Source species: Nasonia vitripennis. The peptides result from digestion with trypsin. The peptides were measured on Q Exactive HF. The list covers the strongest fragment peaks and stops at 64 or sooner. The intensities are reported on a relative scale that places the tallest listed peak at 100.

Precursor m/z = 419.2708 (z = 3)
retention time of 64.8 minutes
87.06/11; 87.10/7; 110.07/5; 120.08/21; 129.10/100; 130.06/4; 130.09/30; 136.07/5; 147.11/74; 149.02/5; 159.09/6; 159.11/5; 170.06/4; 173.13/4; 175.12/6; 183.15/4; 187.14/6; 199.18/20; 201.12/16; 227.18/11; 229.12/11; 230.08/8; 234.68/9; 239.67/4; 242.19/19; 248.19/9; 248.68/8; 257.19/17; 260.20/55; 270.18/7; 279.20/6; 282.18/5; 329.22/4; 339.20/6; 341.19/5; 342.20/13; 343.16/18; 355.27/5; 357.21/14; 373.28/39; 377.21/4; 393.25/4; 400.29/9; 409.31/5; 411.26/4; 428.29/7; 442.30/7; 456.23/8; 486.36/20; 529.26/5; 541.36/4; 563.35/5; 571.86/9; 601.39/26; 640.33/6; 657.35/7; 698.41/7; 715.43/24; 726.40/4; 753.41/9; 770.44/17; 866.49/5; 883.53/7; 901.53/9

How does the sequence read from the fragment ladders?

The uncharged mass of the precursor at m/z 419.2708 (3+) is 1254.791 Da.

In the y series, reading runs from the C-terminus and begins at water plus a proton (19.018):
y1 147.11: +128.09 = K
y2 260.20: +113.09 = L/I
y3 373.28: +113.08 = L/I
y4 486.36: +113.08 = L/I
y5 601.39: +115.03 = D
y6 715.43: +114.04 = N
y8 901.53: +186.10 = a gap consistent with S + V
The last y ion falls 354.27 short of MH+, which corresponds to residues not identified by this step

b series, N-terminal end first, starting from the mass of a proton (1.007):
b2 242.19: +241.18 = a gap consistent with K + L/I
b3 355.27: +113.08 = L/I
b4 442.30: +87.03 = S
b5 541.36: +99.06 = V
b7 770.44: +229.08 = a gap consistent with D + N
b8 883.53: +113.09 = L/I
Whole peptide (MH+, less water) minus the last b ion: 354.26 = residues not identified by this step

The steps fix [241.18]LSVNDLLLK, where a mass stands for residues that they leave open. Leu and Ile weigh the same, so both are written L.

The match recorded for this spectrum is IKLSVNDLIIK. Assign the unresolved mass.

IK accounts for the 241.18 gap (calc. 241.179).
Total: 1254.791 Da calculated, 1254.791 Da from the precursor.

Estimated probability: 99%
Peak labels: 147.11: y1, 260.20: y2, 373.28: y3, 187.14: y3^2, 486.36: y4, 601.39: y5, 715.43: y6, 901.53: y8, 571.86: y10^2, 242.19: b2, 355.27: b3, 442.30: b4, 541.36: b5, 770.44: b7, 883.53: b8, 129.10: y1-H2O, 130.09: y1-NH3, 698.41: y6-NH3, 563.35: y10-NH3^2, 753.41: b7-NH3, 377.21: b7-NH3^2, 866.49: b8-NH3, 173.13: internal LS-CO, 199.18: internal LI-CO, 201.12: internal LS, 227.18: internal LI, 229.12: internal DL, 230.08: internal ND, 329.22: internal KLS, 342.20: internal DLI, 343.16: internal NDL, 428.29: internal KLSV, 87.06: N immonium